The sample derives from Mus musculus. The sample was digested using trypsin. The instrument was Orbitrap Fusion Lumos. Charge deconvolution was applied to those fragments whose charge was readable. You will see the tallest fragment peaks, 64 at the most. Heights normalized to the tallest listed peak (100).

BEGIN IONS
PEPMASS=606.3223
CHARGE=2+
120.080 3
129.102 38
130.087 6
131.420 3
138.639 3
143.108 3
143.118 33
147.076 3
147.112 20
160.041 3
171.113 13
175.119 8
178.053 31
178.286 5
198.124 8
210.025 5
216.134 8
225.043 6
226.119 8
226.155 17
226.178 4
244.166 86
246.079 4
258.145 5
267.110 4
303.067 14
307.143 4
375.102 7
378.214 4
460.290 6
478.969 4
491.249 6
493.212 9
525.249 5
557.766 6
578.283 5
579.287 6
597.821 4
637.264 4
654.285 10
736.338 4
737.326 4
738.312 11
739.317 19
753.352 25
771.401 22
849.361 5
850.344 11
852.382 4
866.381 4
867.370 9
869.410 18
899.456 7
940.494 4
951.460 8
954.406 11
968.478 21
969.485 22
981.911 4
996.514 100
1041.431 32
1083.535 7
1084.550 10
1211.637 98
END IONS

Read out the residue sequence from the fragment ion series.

Precursor m/z 606.3223, charge 2+, neutral mass 1210.630 Da.

y ladder (C-terminus first), start = water + proton (19.018):
y1 147.112: +128.094 = K
y2 244.166: +97.054 = P
y(n) 771.401: +527.235 = residues not identified by this step
y(n) 899.456: +128.055 = Q
y(n) 996.514: +97.058 = P
y(n) 1083.535: +87.021 = S
Intact peptide (MH+) less the final y ion: 128.10 = K

With a proton (1.007) as the starting point, the b ladder from the N-terminus reads:
b2 216.134: +215.127 = perhaps K + S (order unknown)
b(n) 869.410: +653.276 = residues not identified by this step
b(n) 968.478: +99.068 = V
Whole peptide (MH+, less water) minus the last b ion: 225.15 = perhaps K + P (order unknown)

The complement of y 771.401 lies 428.17 from b 869.410: residues not identified by this step

From these steps alone: KSPQ(428.17 Da)VPK.

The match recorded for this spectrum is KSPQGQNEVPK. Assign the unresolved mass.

428.17 = GQNE (calculated 428.166)
Calculated mass 1210.631 Da; observed 1210.630 Da.

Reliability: 99%
Annotated peaks:
147.112	y_1
244.166	y_2
771.401	y_7
899.456	y_8
996.514	y_9
1083.535	y_10
216.134	b_2
869.410	b_8
968.478	b_9
129.102	y_1-H2O
130.087	y_1-NH3
226.155	y_2-H2O
198.124	b_2-H2O
852.382	b_8-NH3
951.460	b_9-NH3
1211.637	prec
654.285	int(PQGQNE)
969.485	b_9 13C